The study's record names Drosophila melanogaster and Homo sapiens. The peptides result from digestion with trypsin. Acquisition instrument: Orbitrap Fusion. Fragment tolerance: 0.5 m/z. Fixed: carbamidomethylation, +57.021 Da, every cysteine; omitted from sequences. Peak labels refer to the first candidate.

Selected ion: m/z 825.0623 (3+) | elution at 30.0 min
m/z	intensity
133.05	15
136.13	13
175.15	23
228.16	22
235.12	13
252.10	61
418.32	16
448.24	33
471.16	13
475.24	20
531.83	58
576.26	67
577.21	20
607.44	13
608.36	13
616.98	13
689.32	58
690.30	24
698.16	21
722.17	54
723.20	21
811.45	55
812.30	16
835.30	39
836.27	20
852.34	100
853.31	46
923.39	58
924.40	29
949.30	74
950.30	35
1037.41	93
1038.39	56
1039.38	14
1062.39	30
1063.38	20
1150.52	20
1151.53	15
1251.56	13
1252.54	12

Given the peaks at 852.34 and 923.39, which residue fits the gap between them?
The peaks are 71.05 apart, matching alanine (A) with residue mass 71.04.

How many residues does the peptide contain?
A total of 21 residues.

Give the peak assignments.
mz,ion
852.34,y6
1037.41,y8
949.30,b9
576.26,y4
252.10,b2
531.83,b10++
923.39,y7
689.32,y5
1038.39,y8 13C
811.45,b15++
722.17,b7
853.31,y6 13C
835.30,b8
950.30,b9 13C
448.24,y3
1062.39,b10
924.40,y7 13C
690.30,y5 13C
175.15,b3++ or y1
723.20,b7 13C
1150.52,y9
836.27,b8 13C
475.24,b9++
577.21,y4 13C
1063.38,b10 13C
418.32,b8++
1151.53,y9 13C
1251.56,y10
136.13,immonium Y
1252.54,y10 13C

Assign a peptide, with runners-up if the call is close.
1. HNPGNSDINLCTLNAYIQCLR | very strong

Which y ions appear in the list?
y3, y4, y5, y6, y7, y8, y9 and y10.